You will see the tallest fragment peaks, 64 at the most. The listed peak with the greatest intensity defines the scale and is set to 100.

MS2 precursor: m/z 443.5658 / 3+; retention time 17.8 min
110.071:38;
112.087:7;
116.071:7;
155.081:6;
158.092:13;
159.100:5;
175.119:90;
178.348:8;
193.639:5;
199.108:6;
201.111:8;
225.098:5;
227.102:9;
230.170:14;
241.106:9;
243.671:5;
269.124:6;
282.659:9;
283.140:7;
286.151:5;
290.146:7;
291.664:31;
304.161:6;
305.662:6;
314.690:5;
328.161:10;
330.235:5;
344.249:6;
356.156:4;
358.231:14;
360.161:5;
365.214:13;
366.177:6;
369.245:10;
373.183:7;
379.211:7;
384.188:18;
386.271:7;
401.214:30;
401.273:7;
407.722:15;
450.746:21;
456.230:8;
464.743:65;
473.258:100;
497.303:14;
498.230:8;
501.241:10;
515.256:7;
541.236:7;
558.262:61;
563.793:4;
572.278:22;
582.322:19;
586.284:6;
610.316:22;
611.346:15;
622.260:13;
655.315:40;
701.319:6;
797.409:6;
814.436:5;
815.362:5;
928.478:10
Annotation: 175.119 (y1) | 304.161 (y2) | 401.214 (y3) | 201.111 (y3²⁺) | 515.256 (y4) | 572.278 (y5) | 701.319 (y6) | 815.362 (y7) | 386.271 (b1) | 193.639 (b1²⁺) | 314.690 (b3²⁺) | 379.211 (b4²⁺) | 814.436 (b5) | 407.722 (b5²⁺) | 928.478 (b6) | 464.743 (b6²⁺) | 158.092 (y1-NH3) | 286.151 (y2-H2O) | 384.188 (y3-NH3) | 498.230 (y4-NH3) | 497.303 (b2-NH3) | 611.346 (b3-NH3) | 797.409 (b5-NH3) | 456.230 (b6-NH3²⁺) | 269.124 (GNP internal) | 112.087 (imm. R-NH3) | 230.170 (cleaved tag)
Best match: (tmt)-RQNEGNPER 0.99
Modified residues: a TMT 6/10/11-plex tag on the N-terminus
Chemical formula: C50[13C]4H90N19[15N]O19
Intensity explained: 43%
Bonds covered: 8 of 8
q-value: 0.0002
Source protein: Periphilin-1 (PPHLN1, Q8NEY8)
Taxon: Homo sapiens

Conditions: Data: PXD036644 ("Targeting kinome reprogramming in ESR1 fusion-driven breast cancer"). Species listed for the study: Homo sapiens and Mus musculus. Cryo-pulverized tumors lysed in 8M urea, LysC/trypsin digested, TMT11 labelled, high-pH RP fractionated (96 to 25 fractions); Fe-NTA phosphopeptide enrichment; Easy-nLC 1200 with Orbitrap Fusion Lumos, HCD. Sample details: material: patient-derived xenograft tumor; clinical group: ER-positive breast cancer; fraction: 05. Protease used: trypsin. Acquired with HCD fragmentation.